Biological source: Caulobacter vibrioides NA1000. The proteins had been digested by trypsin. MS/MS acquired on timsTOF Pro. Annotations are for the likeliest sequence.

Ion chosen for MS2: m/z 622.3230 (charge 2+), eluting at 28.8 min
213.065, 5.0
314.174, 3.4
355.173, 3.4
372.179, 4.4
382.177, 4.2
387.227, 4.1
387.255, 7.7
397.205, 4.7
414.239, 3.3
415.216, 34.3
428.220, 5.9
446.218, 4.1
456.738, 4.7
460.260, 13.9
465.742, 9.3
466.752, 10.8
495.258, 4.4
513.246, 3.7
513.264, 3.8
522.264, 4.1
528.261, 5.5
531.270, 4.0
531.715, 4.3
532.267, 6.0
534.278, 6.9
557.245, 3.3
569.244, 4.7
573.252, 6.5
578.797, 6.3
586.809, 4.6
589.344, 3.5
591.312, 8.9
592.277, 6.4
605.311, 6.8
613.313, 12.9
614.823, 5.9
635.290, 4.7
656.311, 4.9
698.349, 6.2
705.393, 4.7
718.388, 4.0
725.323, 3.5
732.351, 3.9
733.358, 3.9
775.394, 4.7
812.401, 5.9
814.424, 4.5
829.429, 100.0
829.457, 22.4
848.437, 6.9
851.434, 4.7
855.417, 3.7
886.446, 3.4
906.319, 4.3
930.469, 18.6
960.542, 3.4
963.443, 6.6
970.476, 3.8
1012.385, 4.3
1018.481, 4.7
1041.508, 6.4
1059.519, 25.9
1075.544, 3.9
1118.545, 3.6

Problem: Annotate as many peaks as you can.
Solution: 829.429 = y7; 415.216 = b4; 1059.519 = y9; 930.469 = y8; 460.260 = y3; 613.313 = precursor-H2O 2+; 465.742 = y8 2+; 1041.508 = y9-H2O; 812.401 = y7-NH3; 397.205 = b4-H2O; 456.738 = y8-H2O 2+; 586.809 = y10 2+; 970.476 = b9; 314.174 = b3

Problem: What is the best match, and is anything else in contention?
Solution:
- ALETPSNAWVR, secure

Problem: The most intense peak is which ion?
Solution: Identity of m/z 829.429: y7 - the last 7 residues (PSNAWVR), charge 1+.